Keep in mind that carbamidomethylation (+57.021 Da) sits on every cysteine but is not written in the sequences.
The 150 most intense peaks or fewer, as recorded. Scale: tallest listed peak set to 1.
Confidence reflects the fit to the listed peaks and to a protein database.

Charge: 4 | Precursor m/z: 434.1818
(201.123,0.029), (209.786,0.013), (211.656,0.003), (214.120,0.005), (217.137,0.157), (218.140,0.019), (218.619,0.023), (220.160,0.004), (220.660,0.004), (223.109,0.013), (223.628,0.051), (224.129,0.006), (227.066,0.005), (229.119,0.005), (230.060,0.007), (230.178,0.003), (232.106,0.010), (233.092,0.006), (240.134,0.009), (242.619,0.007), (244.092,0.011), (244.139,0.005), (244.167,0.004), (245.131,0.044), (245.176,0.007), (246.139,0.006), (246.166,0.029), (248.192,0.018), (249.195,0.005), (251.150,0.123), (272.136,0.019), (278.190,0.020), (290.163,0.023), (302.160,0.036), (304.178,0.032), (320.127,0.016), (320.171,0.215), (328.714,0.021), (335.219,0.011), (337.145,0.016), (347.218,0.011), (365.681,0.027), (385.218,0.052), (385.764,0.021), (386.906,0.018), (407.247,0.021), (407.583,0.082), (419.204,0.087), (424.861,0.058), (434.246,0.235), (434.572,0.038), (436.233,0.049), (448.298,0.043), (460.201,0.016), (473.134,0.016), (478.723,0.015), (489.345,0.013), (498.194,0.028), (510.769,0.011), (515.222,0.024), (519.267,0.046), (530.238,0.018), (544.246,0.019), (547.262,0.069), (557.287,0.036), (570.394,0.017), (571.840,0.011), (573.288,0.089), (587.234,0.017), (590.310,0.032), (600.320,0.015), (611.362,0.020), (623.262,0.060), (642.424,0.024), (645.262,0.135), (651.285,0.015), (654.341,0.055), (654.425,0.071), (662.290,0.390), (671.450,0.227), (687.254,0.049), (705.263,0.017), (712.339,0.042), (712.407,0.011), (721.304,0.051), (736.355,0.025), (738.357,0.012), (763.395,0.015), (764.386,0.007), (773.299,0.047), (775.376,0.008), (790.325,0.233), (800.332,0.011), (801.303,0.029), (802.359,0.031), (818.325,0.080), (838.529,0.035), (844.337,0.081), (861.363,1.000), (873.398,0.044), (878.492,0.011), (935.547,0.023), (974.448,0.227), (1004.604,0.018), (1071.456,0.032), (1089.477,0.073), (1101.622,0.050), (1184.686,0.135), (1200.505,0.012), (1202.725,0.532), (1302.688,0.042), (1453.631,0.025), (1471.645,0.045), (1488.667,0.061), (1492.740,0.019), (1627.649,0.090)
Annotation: 223.628 = y3^2 +RDR; 721.304 = y5 +CD; 304.178 = b2 +FR; 419.204 = b3 +D; 547.262 = b4 +Q; 662.290 = b5 +D; 775.376 = b6 +L; 272.136 = y2-H2O; 544.246 = y4-NH3; 790.325 = y6-H3PO4; 861.363 = y7-H3PO4; 974.448 = y8-H3PO4; 1089.477 = y9-H3PO4; 1488.667 = y12-H3PO4; 530.238 = b4-NH3; 645.262 = b5-NH3; 519.267 = a4; 201.123 = DL-CO internal; 229.119 = DL internal; 244.092 = DQ internal; 515.222 = RDQD internal; 224.129 = y3^2 iso1
Putative peptide: FRDQDLAS[Phospho]CDRDR (99%)
Elemental formula: C65H105N24O28PS
Calculated monoisotopic mass: 1732.6988 Da
Mass error: -0.4 ppm
Cleavages seen: 7 of 12
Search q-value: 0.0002
Source protein: Putative RNA-binding protein Luc7-like 2 (LUC7L2, Q9Y383)
Location: 340-352
Neutral mass: 1732.698 Da
Order not fixed by the main ion series: F1-R2, A7-S8, C9-D10, R11-R13

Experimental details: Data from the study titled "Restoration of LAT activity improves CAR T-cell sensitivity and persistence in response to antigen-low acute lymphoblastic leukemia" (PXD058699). Sample from Homo sapiens. For digestion, trypsin was used. Source instrument: Q Exactive HF-X. Processing: isotope clusters collapsed and converted to charge 1; other peaks left as measured.